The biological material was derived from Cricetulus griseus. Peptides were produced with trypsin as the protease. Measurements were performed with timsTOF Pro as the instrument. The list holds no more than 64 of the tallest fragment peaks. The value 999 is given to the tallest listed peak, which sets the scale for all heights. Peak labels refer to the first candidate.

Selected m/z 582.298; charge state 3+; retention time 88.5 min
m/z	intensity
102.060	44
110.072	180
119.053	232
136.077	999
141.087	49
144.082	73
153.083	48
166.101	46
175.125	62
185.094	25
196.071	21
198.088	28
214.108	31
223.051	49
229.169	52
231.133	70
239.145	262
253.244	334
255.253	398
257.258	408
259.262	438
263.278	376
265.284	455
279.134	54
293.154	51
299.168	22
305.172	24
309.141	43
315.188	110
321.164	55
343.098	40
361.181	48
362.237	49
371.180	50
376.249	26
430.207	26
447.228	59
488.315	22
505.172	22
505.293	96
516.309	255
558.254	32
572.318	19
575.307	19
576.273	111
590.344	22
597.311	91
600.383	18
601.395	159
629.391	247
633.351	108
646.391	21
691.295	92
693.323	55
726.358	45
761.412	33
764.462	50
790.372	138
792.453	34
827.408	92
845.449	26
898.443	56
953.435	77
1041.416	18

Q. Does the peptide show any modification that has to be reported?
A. The answer is yes: a TMTpro tag on the N-terminus.

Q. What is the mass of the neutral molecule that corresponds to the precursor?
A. (m/z − 1.00728) × 3 = 1743.872 Da.

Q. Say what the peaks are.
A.
mz,ion
447.228,y4
576.273,y5 +E
691.295,y6 +D
790.372,y7 +V
953.435,y8 +Y
362.237,b1 +(+304.21)-G
516.309,b3 +PG
629.391,b4 +L
792.453,b5 +Y
430.207,y4-NH3
558.254,y5-H2O
488.315,a3
601.395,a4
764.462,a5
136.077,imm(Y)

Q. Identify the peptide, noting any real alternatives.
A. {"(+304.21)-GPGLYYVDENGTR": "very high, 99%"}